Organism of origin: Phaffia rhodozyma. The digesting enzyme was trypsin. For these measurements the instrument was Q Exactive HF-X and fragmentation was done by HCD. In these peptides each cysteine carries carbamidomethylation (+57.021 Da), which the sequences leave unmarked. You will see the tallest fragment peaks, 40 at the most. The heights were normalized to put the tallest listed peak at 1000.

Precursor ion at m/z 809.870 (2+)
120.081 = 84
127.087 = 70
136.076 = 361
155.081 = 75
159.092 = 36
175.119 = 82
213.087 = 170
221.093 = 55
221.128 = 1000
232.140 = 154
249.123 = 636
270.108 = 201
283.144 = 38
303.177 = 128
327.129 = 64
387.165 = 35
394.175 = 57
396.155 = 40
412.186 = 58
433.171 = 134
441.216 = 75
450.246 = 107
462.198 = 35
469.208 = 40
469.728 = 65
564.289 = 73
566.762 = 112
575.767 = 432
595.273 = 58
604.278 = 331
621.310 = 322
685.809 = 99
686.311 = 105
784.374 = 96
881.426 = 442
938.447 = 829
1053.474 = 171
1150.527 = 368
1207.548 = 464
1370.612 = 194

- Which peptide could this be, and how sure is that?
  #1 TFYGPDGPYGNFAGR	99%

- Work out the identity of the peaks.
  a2 = 221.13 | y9 = 938.45 | b2 = 249.12 | y12 = 1207.55 | y8 = 881.43 | y11++ = 575.77 | y11 = 1150.53 | imm Y = 136.08 | y12++ = 604.28 | y6 = 621.31 | int GPD = 270.11 | y13 = 1370.61 | y10 = 1053.47 | int PD = 213.09 | y2 = 232.14 | int YGPD = 433.17 | y3 = 303.18 | y11-H2O++ = 566.76 | y4 = 450.25 | y13++ isotope = 686.31 | y13++ = 685.81 | y7 = 784.37 | imm F = 120.08 | y1 = 175.12 | int GP = 155.08 | y8++ = 441.22 | y5 = 564.29 | int GP-CO = 127.09 | y9++ = 469.73 | int GPDG = 327.13 | b3 = 412.19 | y12-H2O++ = 595.27 | b3-H2O = 394.18 | int YG = 221.09 | b4 = 469.21

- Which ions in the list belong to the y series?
  y1, y2, y3, y4, y5, y6, y7, y8, y9, y10, y11, y12 and y13.

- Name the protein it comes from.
  Damage response protein 1 (DAP1, A0A8K1C1Q9), residues 94 to 108 (shared; other genes: 1).